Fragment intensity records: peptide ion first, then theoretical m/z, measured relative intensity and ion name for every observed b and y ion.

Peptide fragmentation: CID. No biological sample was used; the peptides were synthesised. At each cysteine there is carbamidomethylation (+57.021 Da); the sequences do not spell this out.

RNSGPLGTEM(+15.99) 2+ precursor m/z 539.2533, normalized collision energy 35
[166.0532] 26 y1
[271.1513] 5 b2
[295.0958] 14 y2
[358.1833] 7 b3
[392.2090] 12 b8^2+
[396.1435] 16 y3
[415.2048] 14 b4
[453.1650] 49 y4
[456.7303] 9 b9^2+
[512.2576] 9 b5
[625.3416] 100 b6
[663.3018] 12 y6
[682.3631] 21 b7
[720.3232] 7 y7
[783.4108] 40 b8
[807.3553] 7 y8
[912.4534] 65 b9

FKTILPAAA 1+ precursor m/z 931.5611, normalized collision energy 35
[276.1707] 4 b2
[329.1819] 13 y4
[377.2183] 4 b3
[442.2660] 11 y5
[490.3024] 5 b4
[555.3501] 2 y6
[603.3865] 96 b5
[656.3978] 2 y7
[700.4392] 5 b6
[771.4763] 20 b7
[784.4927] 1 y8
[842.5134] 100 b8

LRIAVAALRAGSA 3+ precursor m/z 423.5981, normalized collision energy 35
[135.5999] 1 b2^2+
[177.0870] 16 y2
[227.6604] 3 b4^2+
[234.1084] 5 y3
[270.1924] 4 b2
[277.1947] 11 b5^2+
[287.6690] 28 y6^2+
[305.1456] 25 y4
[312.7132] 42 b6^2+
[323.1876] 49 y7^2+
[348.2318] 82 b7^2+
[358.7061] 57 y8^2+
[383.2765] 3 b3
[404.7738] 100 b8^2+
[408.2403] 13 y9^2+
[443.7589] 6 y10^2+
[454.3136] 9 b4
[461.2467] 48 y5
[482.8244] 95 b9^2+
[518.3429] 34 b10^2+
[546.8536] 75 b11^2+
[553.3820] 41 b5
[574.3307] 61 y6
[578.3515] 9 y12^2+
[590.3697] 62 b12^2+
[624.4191] 34 b6
[645.3679] 30 y7
[695.4563] 20 b7
[716.4050] 9 y8

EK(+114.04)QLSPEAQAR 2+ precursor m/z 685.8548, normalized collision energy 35
[246.1561] 3 y2
[372.1878] 9 b2
[374.2146] 7 y3
[445.2518] 12 y4
[463.7325] 3 b7^2+
[500.2463] 9 b3
[574.2944] 2 y5
[613.3304] 5 b4
[621.3335] 6 y10^2+
[671.3471] 100 y6
[700.3624] 8 b5
[758.3792] 70 y7
[871.4632] 28 y8
[926.4578] 2 b7
[997.4949] 2 b8
[999.5218] 31 y9
[1125.5535] 2 b9
[1196.5906] 3 b10

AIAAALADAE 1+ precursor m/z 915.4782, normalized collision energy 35
[327.2027] 3 b4
[398.2398] 10 b5
[511.3239] 20 b6
[518.2457] 6 y5
[582.3610] 35 b7
[589.2828] 5 y6
[660.3199] 5 y7
[697.3879] 46 b8
[731.3570] 6 y8
[768.4250] 100 b9

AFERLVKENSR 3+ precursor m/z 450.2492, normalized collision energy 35
[175.1190] 12 y1
[219.1128] 10 b2
[262.1510] 8 y2
[309.1739] 17 b5^2+
[317.1694] 13 y5^2+
[348.1554] 2 b3
[358.7081] 6 b6^2+
[366.7036] 6 y6^2+
[376.1939] 33 y3
[422.7556] 12 b7^2+
[423.2456] 8 y7^2+
[487.2769] 31 b8^2+
[501.2962] 27 y8^2+
[504.2565] 12 b4
[505.2365] 90 y4
[544.2984] 6 b9^2+
[565.8174] 100 y9^2+
[587.8144] 4 b10^2+
[617.3406] 25 b5
[633.3315] 42 y5
[639.3517] 33 y10^2+
[716.4090] 48 b6
[732.3999] 2 y6
[844.5040] 8 b7
[845.4839] 6 y7

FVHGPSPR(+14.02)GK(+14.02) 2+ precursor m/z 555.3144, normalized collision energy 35
[363.7165] 5 y7^2+
[384.2030] 22 b3
[432.2459] 100 y8^2+
[441.2245] 21 b4
[475.2538] 2 b9^2+
[481.7802] 5 y9^2+
[538.2772] 41 b5
[572.3515] 1 y5
[669.4042] 31 y6
[726.4257] 45 y7
[863.4846] 4 y8
[892.4788] 1 b8

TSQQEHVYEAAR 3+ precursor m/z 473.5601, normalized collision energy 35
[175.1190] 3 y1
[189.0870] 24 b2
[246.1561] 5 y2
[305.1532] 2 y5^2+
[317.1456] 14 b3
[354.6874] 5 y6^2+
[356.1565] 8 b6^2+
[405.6907] 17 b7^2+
[423.2169] 11 y7^2+
[445.2041] 10 b4
[446.2358] 24 y4
[487.2223] 14 b8^2+
[551.7437] 35 b9^2+
[574.2467] 3 b5
[587.2622] 3 b10^2+
[609.2991] 40 y5
[615.7968] 100 y10^2+
[622.7808] 3 b11^2+
[659.3127] 81 y11^2+
[708.3675] 8 y6
[711.3057] 6 b6
[810.3741] 2 b7

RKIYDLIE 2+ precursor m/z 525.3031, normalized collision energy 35
[261.1445] 13 y2
[285.2033] 3 b2
[338.6925] 4 b5^2+
[374.2286] 1 y3
[395.2345] 39 b6^2+
[398.2874] 12 b3
[451.7766] 100 b7^2+
[561.3508] 9 b4
[676.3777] 25 b5
[789.4617] 39 b6
[902.5458] 17 b7

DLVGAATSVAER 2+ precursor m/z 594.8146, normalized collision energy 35
[175.1190] 2 y1
[229.1183] 23 b2
[304.1616] 10 y2
[328.1867] 22 b3
[375.1987] 23 y3
[385.2082] 8 b4
[402.7141] 2 y8^2+
[431.2249] 2 y9^2+
[456.2453] 28 b5
[474.2671] 22 y4
[480.7591] 74 y10^2+
[527.2824] 43 b6
[537.3011] 20 y11^2+
[561.2991] 38 y5
[628.3301] 21 b7
[662.3468] 54 y6
[715.3621] 9 b8
[733.3839] 58 y7
[804.4210] 16 y8
[814.4305] 12 b9
[861.4424] 100 y9
[885.4677] 9 b10
[960.5109] 12 y10
[1014.5102] 4 b11

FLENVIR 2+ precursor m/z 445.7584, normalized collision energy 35
[175.1190] 6 y1
[261.1598] 34 b2
[288.2030] 13 y2
[315.6821] 1 y5^2+
[372.2242] 3 y6^2+
[387.2714] 4 y3
[390.2024] 6 b3
[501.3144] 19 y4
[504.2453] 2 b4
[603.3137] 5 b5
[630.3569] 100 y5
[716.3978] 3 b6
[743.4410] 6 y6